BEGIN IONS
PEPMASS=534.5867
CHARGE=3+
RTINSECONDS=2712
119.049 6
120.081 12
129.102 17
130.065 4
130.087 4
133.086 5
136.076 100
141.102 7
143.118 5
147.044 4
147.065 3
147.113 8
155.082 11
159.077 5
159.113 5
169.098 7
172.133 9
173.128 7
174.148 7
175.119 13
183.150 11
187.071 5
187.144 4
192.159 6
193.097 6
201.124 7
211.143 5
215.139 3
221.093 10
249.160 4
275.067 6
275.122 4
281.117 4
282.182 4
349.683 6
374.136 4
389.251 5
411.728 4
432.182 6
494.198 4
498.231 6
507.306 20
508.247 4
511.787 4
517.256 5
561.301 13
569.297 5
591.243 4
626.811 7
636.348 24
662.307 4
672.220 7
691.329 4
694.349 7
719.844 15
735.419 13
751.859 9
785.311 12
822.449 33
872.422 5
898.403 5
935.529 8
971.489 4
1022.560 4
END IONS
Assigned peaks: y1 = 147.113, y4 = 507.306, y5 = 636.348, y6 = 735.419, y7 = 822.449, y7 2+ = 411.728, y8 = 935.529, y9 = 1022.560, y9 2+ = 511.787, y10 2+ = 569.297, y11 2+ = 626.811, y12 2+ = 691.329, y13 2+ = 719.844, b2 = 221.093, y1-H2O = 129.102, y1-NH3 = 130.087, a2 = 193.097, internal-GE-CO = 159.077, internal-SL-CO = 173.128, internal-GE = 187.071, internal-SL = 201.124, immonium F = 120.081, immonium Y = 136.076
Top candidate: YGEN(deam)DSLSVEGFRK
Probability: 0.99
Modified residues: deamidation on N4; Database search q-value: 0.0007; Observed mass: 1600.738 Da; Residues the ladder does not order: G11-R13

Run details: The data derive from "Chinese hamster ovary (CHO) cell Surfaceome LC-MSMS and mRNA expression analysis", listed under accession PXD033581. Taxon: Cricetulus griseus. Sample conditions: strain: CHO cells; material: cells; extract: cell surface capture N-glycopeptides (biotin hydrazide, streptavidin, PNGaseF release). Digestion enzyme: trypsin. The data come from Q Exactive HF-X.